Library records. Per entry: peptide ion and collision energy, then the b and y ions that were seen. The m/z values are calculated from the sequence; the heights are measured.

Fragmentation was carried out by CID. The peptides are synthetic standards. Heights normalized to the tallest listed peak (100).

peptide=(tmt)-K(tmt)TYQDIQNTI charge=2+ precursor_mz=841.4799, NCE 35
475.251	2	y4
547.816	95	b5(2+)
587.428	7	b1
588.335	3	y5
604.358	23	b6(2+)
668.387	70	b7(2+)
688.476	3	b2
703.362	3	y6
725.409	100	b8(2+)
775.933	49	b9(2+)
851.539	3	b3
979.598	7	b4
1094.625	24	b5
1095.532	10	y9
1207.709	22	b6
1335.767	10	b7
1449.810	1	b8

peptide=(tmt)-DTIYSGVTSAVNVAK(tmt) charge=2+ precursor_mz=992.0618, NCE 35
345.197	27	b1
376.276	32	y1
446.245	40	b2
447.313	56	y2
546.381	18	y3
559.329	69	b3
660.424	56	y4
722.392	68	b4
759.493	36	y5
809.424	41	b5
819.967	2	y14(2+)
830.530	35	y6
866.446	50	b6
917.562	50	y7
965.514	84	b7
1018.609	100	y8
1066.562	30	b8
1117.678	18	y9
1153.594	16	b9
1174.699	59	y10
1224.631	23	b10
1261.731	83	y11
1323.699	44	b11
1424.795	76	y12
1437.742	24	b12
1536.811	31	b13
1537.879	31	y13
1607.848	22	b14
1638.926	21	y14

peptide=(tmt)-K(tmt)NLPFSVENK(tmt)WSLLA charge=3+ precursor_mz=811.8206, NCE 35
351.239	3	b2(2+)
407.781	6	b3(2+)
456.308	2	b4(2+)
529.842	9	b5(2+)
573.358	8	b6(2+)
587.428	2	b1
589.334	1	y5
622.892	8	b7(2+)
687.413	10	b8(2+)
688.393	9	y10(2+)
701.471	30	b2
744.435	100	b9(2+)
814.555	2	b3
923.064	18	b10(2+)
924.017	3	y14(2+)
946.592	3	y6
1016.103	7	b11(2+)
1058.676	1	b5
1059.619	8	b12(2+)
1060.635	7	y7
1116.161	7	b13(2+)
1189.678	6	y8
1288.746	1	y9
1375.778	2	y10
1619.899	3	y12

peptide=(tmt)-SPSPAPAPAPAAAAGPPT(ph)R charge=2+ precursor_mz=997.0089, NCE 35
317.202	33	b1
356.133	1	y2
414.255	4	b2
446.208	2	y9(2+)
453.186	4	y3
494.734	2	y10(2+)
501.287	44	b3
530.253	2	y11(2+)
550.238	18	y4
598.340	5	b4
607.260	20	y5
614.298	17	y13(2+)
662.824	4	y14(2+)
669.377	100	b5
678.297	17	y6
698.343	24	y15(2+)
746.869	21	y16(2+)
749.334	14	y7
766.430	8	b6
790.385	96	y17(2+)
820.371	13	y8
837.467	86	b7
838.911	52	y18(2+)
891.408	21	y9
934.520	15	b8
988.461	13	y10
1005.557	30	b9
1059.498	28	y11
1102.609	2	b10
1156.551	46	y12
1173.646	15	b11
1227.588	45	y13
1244.684	39	b12
1315.721	30	b13
1324.641	68	y14
1386.758	44	b14
1395.678	26	y15
1443.779	52	b15
1492.731	22	y16
1540.832	3	b16
1579.763	38	y17
1637.885	1	b17
1676.816	29	y18
1818.899	5	b18

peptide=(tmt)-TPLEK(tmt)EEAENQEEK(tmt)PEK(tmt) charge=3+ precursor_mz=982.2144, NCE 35
331.218	21	b1
376.276	34	y1
480.318	1	y4(2+)
505.318	4	y2
514.331	3	b5(2+)
541.355	6	b3
544.839	22	y5(2+)
578.853	9	b6(2+)
602.371	100	y3
643.374	19	b7(2+)
670.397	18	b4
678.892	6	b8(2+)
743.414	13	b9(2+)
800.435	21	b10(2+)
830.451	3	y10(2+)
864.464	16	b11(2+)
894.973	19	y11(2+)
928.986	26	b12(2+)
959.629	46	y4
993.507	16	b13(2+)
1027.655	9	b5
1088.672	22	y5
1138.123	21	y13(2+)
1156.698	18	b6
1202.644	12	y14(2+)
1217.714	15	y6
1220.662	9	b15(2+)
1259.186	3	y15(2+)
1285.740	69	b7
1307.713	7	y16(2+)
1345.773	4	y7
1356.777	6	b8
1459.816	15	y8
1485.820	19	b9
1588.858	6	y9
1599.863	6	b10
1659.895	10	y10
1727.922	4	b11
1788.938	6	y11
1856.964	7	b12
1917.981	1	y12

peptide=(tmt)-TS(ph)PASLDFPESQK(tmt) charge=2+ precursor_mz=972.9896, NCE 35
331.218	5	b1
376.276	18	y1
498.216	23	b2
504.334	6	y2
540.282	2	y7(2+)
591.366	32	y3
666.306	15	b4
720.409	11	y4
724.385	2	y11(2+)
753.338	1	b5
807.884	2	y12(2+)
817.462	54	y5
866.422	11	b6
964.530	35	y6
981.449	33	b7
1079.557	26	y7
1128.518	16	b8
1192.641	19	y8
1279.673	19	y9
1350.710	2	y10
1354.613	6	b10
1447.763	100	y11
1569.703	2	b12
1614.761	1	y12

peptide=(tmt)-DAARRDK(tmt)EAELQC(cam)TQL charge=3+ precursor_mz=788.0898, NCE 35
345.197	80	b1
400.240	35	b5(2+)
416.234	20	b2
457.754	40	b6(2+)
487.271	15	b3
521.239	5	y4
636.383	50	b7(2+)
643.372	25	b4
649.297	20	y5
700.904	100	b8(2+)
724.884	35	y10(2+)
736.423	65	b9(2+)
762.381	80	y6
800.944	30	b10(2+)
857.486	30	b11(2+)
860.448	30	y12(2+)
891.424	10	y7
914.501	10	b6
921.515	60	b12(2+)
938.499	10	y13(2+)
962.461	25	y8
1001.531	40	b13(2+)
1009.536	90	y15(2+)
1052.054	15	b14(2+)
1116.084	20	b15(2+)
1400.801	5	b8
1448.762	35	y10
1563.789	10	y11